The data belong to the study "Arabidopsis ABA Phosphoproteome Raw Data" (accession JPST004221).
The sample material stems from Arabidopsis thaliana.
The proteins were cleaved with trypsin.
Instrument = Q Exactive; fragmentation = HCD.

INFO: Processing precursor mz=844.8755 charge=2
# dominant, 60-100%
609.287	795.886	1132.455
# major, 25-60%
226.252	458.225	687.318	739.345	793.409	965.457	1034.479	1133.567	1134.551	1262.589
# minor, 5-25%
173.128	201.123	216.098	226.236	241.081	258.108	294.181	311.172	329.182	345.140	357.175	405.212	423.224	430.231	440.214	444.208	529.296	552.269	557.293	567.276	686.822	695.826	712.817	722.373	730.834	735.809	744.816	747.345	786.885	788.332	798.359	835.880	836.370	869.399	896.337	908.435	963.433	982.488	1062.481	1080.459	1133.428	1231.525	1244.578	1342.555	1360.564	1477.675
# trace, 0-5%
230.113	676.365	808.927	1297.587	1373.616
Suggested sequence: ISQEVS[Phospho]GDALGEEFK, probability 0.65; LSQEVS[Phospho]GDALGEEFK, probability 0.30
These differ only by I and L, which have the same mass.
Peak assignments for the first candidate:
  173.128 a2
  201.123 b2
  216.098 internal-SQ
  230.113 internal-QE-CO
  258.108 internal-QE
  294.181 y2
  311.172 b3-H2O
  329.182 b3
  345.140 internal-SQE
  357.175 internal-QEV
  405.212 y3-H2O
  423.224 y3
  430.231 a4
  440.214 b4-H2O
  444.208 internal-SQEV
  458.225 b4
  529.296 a5
  552.269 y4
  557.293 b5
  567.276 y11-H3PO4 2+
  609.287 y5
  695.826 y13-H3PO4 2+
  722.373 y6
  735.809 y13-H2O 2+
  739.345 y14-H3PO4 2+
  744.816 y13 2+
  788.332 y14 2+
  793.409 y7
  795.886 parent-H3PO4 2+
  798.359 b8-H3PO4
  869.399 b9-H3PO4
  896.337 b8
  908.435 y8
  965.457 y9
  982.488 b10-H3PO4
  1034.479 y10-H3PO4
  1080.459 b10
  1132.455 y10
  1231.525 y11
  1262.589 y12-H3PO4
  1297.587 b13-H3PO4
  1342.555 y12-H2O
  1360.564 y12
  1477.675 y14-H3PO4